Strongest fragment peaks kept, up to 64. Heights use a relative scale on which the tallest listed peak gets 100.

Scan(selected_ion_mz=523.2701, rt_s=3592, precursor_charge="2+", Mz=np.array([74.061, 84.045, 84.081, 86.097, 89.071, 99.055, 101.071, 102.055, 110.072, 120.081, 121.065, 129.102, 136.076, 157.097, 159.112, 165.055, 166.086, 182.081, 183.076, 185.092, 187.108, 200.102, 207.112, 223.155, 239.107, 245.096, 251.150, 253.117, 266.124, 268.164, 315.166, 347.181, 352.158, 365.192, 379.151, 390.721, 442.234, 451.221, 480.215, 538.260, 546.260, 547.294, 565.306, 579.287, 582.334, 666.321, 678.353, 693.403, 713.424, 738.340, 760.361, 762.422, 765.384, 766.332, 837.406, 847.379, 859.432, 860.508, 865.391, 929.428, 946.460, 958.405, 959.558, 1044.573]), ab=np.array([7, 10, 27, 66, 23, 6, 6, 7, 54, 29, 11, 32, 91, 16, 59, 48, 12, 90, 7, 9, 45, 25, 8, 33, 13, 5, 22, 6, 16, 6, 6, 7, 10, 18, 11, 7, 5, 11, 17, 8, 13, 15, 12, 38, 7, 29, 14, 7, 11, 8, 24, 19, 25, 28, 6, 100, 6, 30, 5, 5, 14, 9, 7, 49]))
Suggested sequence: VSVDVHQVY, 0.99
Error: +1.6 ppm
Intensity explained: 36%
Bonds covered: 6 of 8
Neutral mass: 1044.526 Da
Ion assignments: y1 at 182.081, y4 at 546.260, y6 at 760.361, y7 at 859.432, y8 at 946.460, b2 at 187.108, b7 at 765.384, y8-NH3 at 929.428, b3-H2O at 268.164, a2 at 159.112, internal DVH at 352.158, internal VHQ at 365.192, internal DVHQ at 480.215, Q-NH3 immonium at 84.045, Q immonium at 101.071, H immonium at 110.072, Y immonium at 136.076

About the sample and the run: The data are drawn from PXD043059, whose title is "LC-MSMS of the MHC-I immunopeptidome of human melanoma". Material from Homo sapiens was analysed. Sample details: extract: MHC class I immunoprecipitated peptides. Proteolytic digestion was not part of the sample preparation. Tandem mass spectra were obtained on orbitrap.